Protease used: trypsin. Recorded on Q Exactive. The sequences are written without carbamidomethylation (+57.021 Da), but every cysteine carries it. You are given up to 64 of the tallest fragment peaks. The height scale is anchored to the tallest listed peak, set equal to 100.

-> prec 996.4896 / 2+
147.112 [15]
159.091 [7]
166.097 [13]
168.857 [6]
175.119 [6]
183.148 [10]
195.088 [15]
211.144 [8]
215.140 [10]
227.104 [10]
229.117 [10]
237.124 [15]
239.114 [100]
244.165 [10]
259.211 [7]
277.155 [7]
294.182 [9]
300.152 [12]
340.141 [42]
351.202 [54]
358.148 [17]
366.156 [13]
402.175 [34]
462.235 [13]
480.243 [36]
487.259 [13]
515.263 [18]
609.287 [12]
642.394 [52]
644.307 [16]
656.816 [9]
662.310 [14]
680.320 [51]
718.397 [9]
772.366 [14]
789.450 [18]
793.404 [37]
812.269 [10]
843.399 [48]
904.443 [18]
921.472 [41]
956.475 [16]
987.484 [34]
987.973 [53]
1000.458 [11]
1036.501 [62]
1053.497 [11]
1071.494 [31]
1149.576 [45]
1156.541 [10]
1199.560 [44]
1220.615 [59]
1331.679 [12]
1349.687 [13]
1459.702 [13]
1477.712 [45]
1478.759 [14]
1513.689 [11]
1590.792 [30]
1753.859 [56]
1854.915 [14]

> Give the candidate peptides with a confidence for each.
HTYLEQALDQLAEEGFK
Confidence: 0.99
Other contenders: none close

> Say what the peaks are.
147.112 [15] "y1"
159.091 [7] "?"
166.097 [13] "?"
168.857 [6] "?"
175.119 [6] "?"
183.148 [10] "?"
195.088 [15] "?"
211.144 [8] "?"
215.140 [10] "?"
227.104 [10] "?"
229.117 [10] "internal-LD"
237.124 [15] "?"
239.114 [100] "b2"
244.165 [10] "?"
259.211 [7] "?"
277.155 [7] "y2-NH3"
294.182 [9] "y2"
300.152 [12] "?"
340.141 [42] "?"
351.202 [54] "y3"
358.148 [17] "?"
366.156 [13] "?"
402.175 [34] "b3"
462.235 [13] "y4-H2O"
480.243 [36] "y4"
487.259 [13] "?"
515.263 [18] "b4"
609.287 [12] "y5"
642.394 [52] "?"
644.307 [16] "b5"
656.816 [9] "?"
662.310 [14] "y6-H2O"
680.320 [51] "y6"
718.397 [9] "?"
772.366 [14] "b6"
789.450 [18] "?"
793.404 [37] "y7"
812.269 [10] "?"
843.399 [48] "b7"
904.443 [18] "y8-NH3"
921.472 [41] "y8"
956.475 [16] "b8"
987.484 [34] "precursor-H2O^2"
987.973 [53] "precursor-NH3^2"
1000.458 [11] "?"
1036.501 [62] "y9"
1053.497 [11] "b9-H2O"
1071.494 [31] "b9"
1149.576 [45] "y10"
1156.541 [10] "?"
1199.560 [44] "b10"
1220.615 [59] "y11"
1331.679 [12] "?"
1349.687 [13] "?"
1459.702 [13] "y13-H2O"
1477.712 [45] "y13"
1478.759 [14] "?"
1513.689 [11] "?"
1590.792 [30] "y14"
1753.859 [56] "y15"
1854.915 [14] "y16"

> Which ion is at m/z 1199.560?
m/z 1199.560, ion b10, the first 10 residues (HTYLEQALDQ), charge 1+.

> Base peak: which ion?
The ion observed at m/z 239.114 is b2. It represents the first 2 residues (HT), charge 1+.

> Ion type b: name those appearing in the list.
b2, b3, b4, b5, b6, b7, b8, b9 and b10.